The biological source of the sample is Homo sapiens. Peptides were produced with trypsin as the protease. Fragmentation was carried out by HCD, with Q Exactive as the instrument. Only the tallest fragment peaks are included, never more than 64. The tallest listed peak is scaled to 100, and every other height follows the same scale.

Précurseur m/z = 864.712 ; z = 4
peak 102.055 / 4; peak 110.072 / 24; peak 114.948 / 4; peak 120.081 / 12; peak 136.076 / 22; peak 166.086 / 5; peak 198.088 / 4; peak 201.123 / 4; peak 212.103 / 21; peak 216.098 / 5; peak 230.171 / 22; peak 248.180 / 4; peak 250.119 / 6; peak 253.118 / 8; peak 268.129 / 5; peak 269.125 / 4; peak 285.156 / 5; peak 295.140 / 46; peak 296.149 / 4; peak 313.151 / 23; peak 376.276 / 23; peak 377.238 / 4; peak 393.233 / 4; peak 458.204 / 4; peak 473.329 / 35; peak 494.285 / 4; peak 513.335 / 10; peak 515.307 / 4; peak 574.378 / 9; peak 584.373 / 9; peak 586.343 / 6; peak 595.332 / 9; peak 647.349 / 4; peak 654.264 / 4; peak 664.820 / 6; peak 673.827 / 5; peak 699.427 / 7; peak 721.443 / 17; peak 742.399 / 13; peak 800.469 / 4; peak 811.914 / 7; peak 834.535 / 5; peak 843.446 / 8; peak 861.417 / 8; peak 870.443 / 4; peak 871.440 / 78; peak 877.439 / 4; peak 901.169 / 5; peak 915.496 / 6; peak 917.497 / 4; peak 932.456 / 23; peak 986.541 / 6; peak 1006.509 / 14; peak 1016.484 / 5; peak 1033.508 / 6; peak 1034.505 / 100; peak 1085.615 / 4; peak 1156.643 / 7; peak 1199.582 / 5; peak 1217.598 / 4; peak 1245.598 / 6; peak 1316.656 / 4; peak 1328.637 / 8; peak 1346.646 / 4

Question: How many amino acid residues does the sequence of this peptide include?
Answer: 29 residues.

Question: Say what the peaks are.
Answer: 110.072 is immonium H | 376.276 is y1 | 230.171 is cleaved tag | 721.443 is y4 | 513.335 is y2 | 584.373 is y3 | 1156.643 is b10 | 699.427 is b5 | 811.914 is b14(2+) | 915.496 is b7 | 586.343 is b4 | 986.541 is b8 | 647.349 is b11(2+) | 877.439 is b15(2+) | 515.307 is b3 | 1085.615 is b9 | 800.469 is b6 | 917.497 is y15(2+)

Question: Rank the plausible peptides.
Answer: [TMT6plex]-VADALTN[Deamidated]AVAHVDDMPNALSALSDLHAHK[TMT6plex]
Confidence in the match: 90%

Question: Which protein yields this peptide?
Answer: Hemoglobin subunit alpha (HBA1, P69905), residues 63 to 91.